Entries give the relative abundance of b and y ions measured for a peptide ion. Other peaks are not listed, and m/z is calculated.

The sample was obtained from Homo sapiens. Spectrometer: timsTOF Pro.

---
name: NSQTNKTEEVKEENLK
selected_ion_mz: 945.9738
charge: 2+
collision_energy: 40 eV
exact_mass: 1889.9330
m_z: [1460.759, 1218.621, 1131.528, 1117.573, 988.531, 903.417, 859.488, 774.374, 760.420, 673.326, 632.325, 503.282, 431.188, 374.240]
rel: [200, 667, 717, 433, 883, 750, 883, 983, 550, 667, 1000, 717, 167, 183]
ion: ["y12", "y10", "b10", "y9", "y8", "b8", "y7", "b7", "y6", "b6", "y5", "y4", "b4", "y3"]

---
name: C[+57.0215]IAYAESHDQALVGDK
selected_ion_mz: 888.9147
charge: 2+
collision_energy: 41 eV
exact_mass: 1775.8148
m_z: [1515.690, 1503.707, 1458.668, 1432.670, 1359.600, 1269.607, 1246.516, 1198.570, 1175.479, 1069.527, 1047.420, 982.495, 932.393, 845.436, 795.334, 730.409, 708.302, 602.351, 579.260, 531.314, 508.222, 418.230, 345.159, 319.161, 274.122, 262.140]
rel: [277, 521, 138, 117, 362, 670, 117, 330, 340, 468, 234, 394, 106, 468, 542, 511, 479, 415, 138, 468, 596, 713, 989, 575, 1000, 511]
ion: ["b14", "y14", "b13", "y13", "b12", "y12", "b11", "y11", "b10", "y10", "b9", "y9", "b8", "y8", "b7", "y7", "b6", "y6", "b5", "y5", "b4", "y4", "b3", "y3", "b2", "y2"]

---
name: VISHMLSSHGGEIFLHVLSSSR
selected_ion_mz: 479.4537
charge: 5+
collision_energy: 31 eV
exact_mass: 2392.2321
m_z: [898.510, 785.426, 768.407, 648.367, 579.835, 549.299, 436.215]
rel: [354, 600, 308, 1000, 477, 662, 815]
ion: ["y8", "y7", "b7", "y6", "y10^2+", "y5", "y4"]

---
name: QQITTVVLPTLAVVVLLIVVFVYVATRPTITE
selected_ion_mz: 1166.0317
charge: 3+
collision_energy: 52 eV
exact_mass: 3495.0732
m_z: [1150.610, 1081.625, 817.441, 770.441, 716.394, 471.256]
rel: [480, 480, 750, 1000, 667, 980]
ion: ["y10", "b10", "y7", "b7", "y6", "b4"]

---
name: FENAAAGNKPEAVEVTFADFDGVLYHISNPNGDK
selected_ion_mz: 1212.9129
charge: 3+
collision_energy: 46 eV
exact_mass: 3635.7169
m_z: [1219.087, 1200.564, 981.466, 731.332, 707.360, 462.198]
rel: [182, 1000, 673, 200, 945, 400]
ion: ["y22^2+", "b12", "b19^2+", "y7", "y13^2+", "b4"]

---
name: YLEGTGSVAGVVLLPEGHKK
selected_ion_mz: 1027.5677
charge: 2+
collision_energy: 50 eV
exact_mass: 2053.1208
m_z: [1591.917, 1433.848, 1346.815, 1247.747, 1246.668, 1176.710, 1133.584, 1119.688, 1034.515, 1020.620, 921.552, 878.425, 808.468, 807.388, 708.320, 695.383, 621.288, 598.331, 564.266, 469.288, 463.219, 412.267, 406.197, 277.155, 275.208]
rel: [301, 151, 68, 151, 247, 322, 164, 68, 75, 466, 144, 459, 363, 212, 397, 1000, 247, 329, 75, 343, 356, 336, 562, 322, 637]
ion: ["y16", "y14", "y13", "y12", "b13", "y11", "b12", "y10", "b11", "y9", "y8", "b9", "y7", "b8", "b7", "y6", "b6", "y5", "b5", "y4", "b4", "y3", "b3", "b2", "y2"]

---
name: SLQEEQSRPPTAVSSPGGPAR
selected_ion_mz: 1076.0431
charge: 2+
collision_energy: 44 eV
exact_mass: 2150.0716
m_z: [1193.627, 958.459, 898.474, 827.437, 728.369, 587.267]
rel: [108, 656, 118, 1000, 108, 387]
ion: ["y13", "b8", "y10", "y9", "y8", "b5"]

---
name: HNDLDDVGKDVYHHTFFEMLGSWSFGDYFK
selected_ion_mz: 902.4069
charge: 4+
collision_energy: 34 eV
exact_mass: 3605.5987
m_z: [1437.651, 1249.567, 1236.058, 1208.554, 1207.547, 1193.526, 1151.005, 1136.505, 1118.501, 1085.485, 1049.473, 994.459, 947.429, 866.364, 863.393, 857.385, 809.342, 776.361, 719.329, 710.274, 653.809, 629.293, 604.781, 597.267, 595.247, 572.271, 568.756, 555.247, 525.240, 480.220, 457.245]
rel: [500, 104, 189, 274, 415, 226, 623, 198, 208, 528, 217, 755, 94, 406, 887, 660, 368, 1000, 490, 340, 226, 453, 632, 594, 94, 425, 755, 472, 462, 528, 255]
ion: ["y12", "y20^2+", "b21^2+", "b11", "b20^2+", "y10", "b19^2+", "y9", "y18^2+", "b18^2+", "y8", "b9", "b16^2+", "b8", "y7", "y14^2+", "b7", "y6", "y12^2+", "b6", "y11^2+", "y5", "b11^2+", "y10^2+", "b5", "y4", "y9^2+", "b10^2+", "y8^2+", "b4", "y3"]

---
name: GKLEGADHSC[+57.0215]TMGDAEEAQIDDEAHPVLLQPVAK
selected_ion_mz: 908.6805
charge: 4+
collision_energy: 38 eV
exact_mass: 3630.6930
m_z: [1334.548, 1289.129, 1266.018, 1238.605, 1173.085, 1144.574, 1087.060, 1051.542, 1050.952, 994.410, 987.021, 964.619, 930.380, 922.499, 895.427, 894.862, 830.341, 822.951, 808.395, 766.409, 765.819, 730.301, 708.896, 671.336, 651.382, 644.276, 578.756, 551.343, 542.330, 482.813, 414.271, 299.208]
rel: [248, 158, 323, 233, 496, 293, 444, 662, 353, 150, 474, 421, 263, 316, 474, 331, 1000, 474, 173, 496, 617, 459, 391, 83, 158, 617, 421, 173, 90, 421, 368, 293]
ion: ["b25^2+", "y24^2+", "b24^2+", "y23^2+", "y22^2+", "y21^2+", "y20^2+", "y19^2+", "b20^2+", "b19^2+", "y18^2+", "y9", "b18^2+", "y17^2+", "b9", "b17^2+", "b16^2+", "y15^2+", "b8", "y14^2+", "b15^2+", "b14^2+", "y13^2+", "b7", "y12^2+", "b12^2+", "b11^2+", "y10^2+", "y5", "y9^2+", "y4", "b3"]

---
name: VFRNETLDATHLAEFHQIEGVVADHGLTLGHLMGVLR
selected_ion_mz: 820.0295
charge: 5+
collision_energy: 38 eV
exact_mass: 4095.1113
m_z: [1147.574, 1096.630, 1046.526, 1044.075, 995.582, 987.533, 975.489, 923.012, 882.498, 860.462, 844.967, 795.433, 747.378, 702.401, 688.417, 646.331, 642.820, 575.333, 488.248, 444.293, 403.245]
rel: [296, 766, 741, 568, 136, 444, 271, 123, 358, 556, 926, 790, 494, 568, 148, 358, 839, 1000, 346, 519, 790]
ion: ["b10", "y10", "b9", "y20^2+", "y9", "y19^2+", "b8", "y18^2+", "y8", "b7", "y16^2+", "y15^2+", "b6", "y13^2+", "y6", "b5", "b11^2+", "y5", "b8^2+", "y4", "b3"]